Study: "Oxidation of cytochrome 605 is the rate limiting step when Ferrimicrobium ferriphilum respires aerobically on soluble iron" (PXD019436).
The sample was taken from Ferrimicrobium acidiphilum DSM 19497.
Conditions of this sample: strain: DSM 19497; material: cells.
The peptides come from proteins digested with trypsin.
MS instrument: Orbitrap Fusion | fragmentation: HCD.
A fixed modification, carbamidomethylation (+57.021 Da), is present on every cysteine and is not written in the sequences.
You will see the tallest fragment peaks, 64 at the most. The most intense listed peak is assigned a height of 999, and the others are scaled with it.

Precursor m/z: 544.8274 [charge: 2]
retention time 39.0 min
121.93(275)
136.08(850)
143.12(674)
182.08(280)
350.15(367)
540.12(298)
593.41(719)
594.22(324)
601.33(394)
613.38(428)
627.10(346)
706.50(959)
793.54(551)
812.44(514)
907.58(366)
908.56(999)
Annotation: y1 at 182.08, b5 at 593.41, b6 at 706.50, b7 at 793.54, b8 at 907.58, imm Y at 136.08
Peptide candidates:
1. IRPILLSNY (98%)
Chemical formula: C51H85N13O13
Theoretical neutral mass: 1087.6390 Da
Precursor error: +1.2 ppm
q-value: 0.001
Precursor neutral mass: 1087.640 Da